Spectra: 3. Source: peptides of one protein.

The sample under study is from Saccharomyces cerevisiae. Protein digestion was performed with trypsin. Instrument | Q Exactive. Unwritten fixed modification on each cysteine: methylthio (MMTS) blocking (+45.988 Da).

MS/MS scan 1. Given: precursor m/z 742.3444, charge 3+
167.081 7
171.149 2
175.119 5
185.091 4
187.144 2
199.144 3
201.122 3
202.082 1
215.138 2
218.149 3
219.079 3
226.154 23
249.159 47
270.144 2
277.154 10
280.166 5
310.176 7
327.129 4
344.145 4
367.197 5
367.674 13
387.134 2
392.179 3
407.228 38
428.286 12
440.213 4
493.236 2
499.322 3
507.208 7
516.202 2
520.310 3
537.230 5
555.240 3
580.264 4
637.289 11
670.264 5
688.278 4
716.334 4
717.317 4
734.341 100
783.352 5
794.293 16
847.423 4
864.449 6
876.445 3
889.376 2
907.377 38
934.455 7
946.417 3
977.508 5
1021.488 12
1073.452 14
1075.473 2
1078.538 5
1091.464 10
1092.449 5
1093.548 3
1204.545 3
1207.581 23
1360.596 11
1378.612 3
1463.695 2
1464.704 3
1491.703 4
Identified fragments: 175.119 y1 +R; 493.236 y5; 580.264 y6 +S; 637.289 y7 +G; 734.341 y8 +P; 367.674 y8 2+; 847.423 y9 +L; 934.455 y10 +S; 1021.488 y11 +S; 516.202 b4; 794.293 b6 +YD; 907.377 b7 +L; 1091.464 b9 +PS; 1204.545 b10 +I; 1378.612 b12 +SS; 1491.703 b13 +L; 716.334 y8-H2O; 717.317 y8-NH3; 1073.452 b9-H2O; 537.230 b9-H2O 2+; 1360.596 b12-H2O; 1463.695 a13; 167.081 internal-PS-H2O; 185.091 internal-PS; 201.122 internal-SI; 392.179 internal-YDL; 507.208 internal-DYDL; 1464.704 a13 iso1
Match: ERDDYDLPSISSLPGSSSGSR
Conf.: 0.90

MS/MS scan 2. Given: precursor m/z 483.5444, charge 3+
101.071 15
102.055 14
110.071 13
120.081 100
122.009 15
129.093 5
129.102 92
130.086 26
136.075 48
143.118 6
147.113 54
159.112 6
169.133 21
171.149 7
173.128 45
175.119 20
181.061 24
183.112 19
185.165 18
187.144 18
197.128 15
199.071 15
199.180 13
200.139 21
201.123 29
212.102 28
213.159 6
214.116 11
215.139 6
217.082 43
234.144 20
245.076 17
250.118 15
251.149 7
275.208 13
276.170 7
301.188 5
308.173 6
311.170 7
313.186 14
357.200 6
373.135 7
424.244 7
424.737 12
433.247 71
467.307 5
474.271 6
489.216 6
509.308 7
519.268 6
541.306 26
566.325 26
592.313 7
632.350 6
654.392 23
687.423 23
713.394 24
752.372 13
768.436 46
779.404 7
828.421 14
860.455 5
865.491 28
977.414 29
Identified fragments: 147.113 y1 +K; 275.208 y2 +K; 509.308 y4 +SF; 566.325 y5 +G; 713.394 y6 +F; 357.200 y6 2+; 828.421 y7 +D; 977.414 y8 +C; 489.216 y8 2+; 245.076 b2 +DE; 373.135 b3 +Q; 129.102 y1-H2O; 130.086 y1-NH3; 217.082 a2; 101.071 imm(Q); 102.055 imm(E); 120.081 imm(F)
Match: DEQVCDFGSFKK
Conf.: 0.99

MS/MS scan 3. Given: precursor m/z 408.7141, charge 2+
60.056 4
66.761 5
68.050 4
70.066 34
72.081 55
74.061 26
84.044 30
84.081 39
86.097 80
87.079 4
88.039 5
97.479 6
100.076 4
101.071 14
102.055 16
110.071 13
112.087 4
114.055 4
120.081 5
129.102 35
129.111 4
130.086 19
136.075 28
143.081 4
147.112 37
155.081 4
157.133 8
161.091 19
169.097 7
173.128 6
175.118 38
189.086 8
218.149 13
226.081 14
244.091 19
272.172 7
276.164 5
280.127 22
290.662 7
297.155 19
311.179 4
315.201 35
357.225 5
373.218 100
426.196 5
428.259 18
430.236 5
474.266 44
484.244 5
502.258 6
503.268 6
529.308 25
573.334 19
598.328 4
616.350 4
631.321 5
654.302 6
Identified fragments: 175.118 y1 +R; 276.164 y2 +T; 373.218 y3 +P; 474.266 y4 +T; 573.334 y5 +V; 244.091 b2 +EN; 226.081 b2-H2O; 426.196 b4-H2O; 102.055 a1; 70.066 imm(P); 72.081 imm(V); 74.061 imm(T); 84.044 imm(E-H2O); 112.087 imm(R-NH3)
Match: ENVTPTR
Conf.: 0.99

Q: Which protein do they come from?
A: E3 ubiquitin-protein ligase HEL2 (HEL2, Q05580).

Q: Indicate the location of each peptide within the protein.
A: ENVTPTR (7-13), DEQVCDFGSFKK (159-170), ERDDYDLPSISSLPGSSSGSR (335-355).

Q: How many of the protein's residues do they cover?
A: 40 of the 639 residues, or 6%.